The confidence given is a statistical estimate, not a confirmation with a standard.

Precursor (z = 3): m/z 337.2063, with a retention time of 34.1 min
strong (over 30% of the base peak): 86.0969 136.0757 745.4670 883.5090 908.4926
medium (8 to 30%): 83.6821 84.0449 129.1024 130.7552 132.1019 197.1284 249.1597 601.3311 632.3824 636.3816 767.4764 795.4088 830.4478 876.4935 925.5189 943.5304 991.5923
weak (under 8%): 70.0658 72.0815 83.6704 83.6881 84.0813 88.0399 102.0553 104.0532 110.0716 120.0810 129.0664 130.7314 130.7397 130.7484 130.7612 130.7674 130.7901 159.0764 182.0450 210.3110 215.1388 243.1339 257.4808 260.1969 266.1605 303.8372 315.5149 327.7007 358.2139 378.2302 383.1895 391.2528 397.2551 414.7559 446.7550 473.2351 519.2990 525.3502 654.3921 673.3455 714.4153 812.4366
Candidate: EILEKHKL
Est. probability: 90%
Next best: LELKEHKL, probability 5%
Modifications: none
Chemical formula: C46H80N12O13
Share of listed intensity explained: 32%
Backbone bonds with an ion: 6 of 7
Protein match: Tetratricopeptide repeat protein 17 (TTC17, Q96AE7)
Residues: 377-384
Organism: Homo sapiens
Measured neutral mass: 1008.597 Da
Labelled peaks (top candidate): y(1) +L = 132.1019, y(2) +K = 260.1969, y(3) +H = 397.2551, y(4) +K = 525.3502, y(5) +E = 654.3921, y(5)++ = 327.7007, y(6) +L = 767.4764, b(2) +EI = 243.1339, y(5)-H2O = 636.3816, a(1) = 102.0553, a(2) = 215.1388, E-H2O immonium = 84.0449, K-NH3 immonium = 84.0813, L/I immonium = 86.0969, H immonium = 110.0716

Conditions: Species sampled: Homo sapiens. The sample: material: lung tumor tissue; clinical group: non-small cell lung carcinoma; extract: MHC class I immunoprecipitation (W6/32), eluted peptides. Take into account that no protease digestion was applied to these peptides. Instrument for these spectra: orbitrap.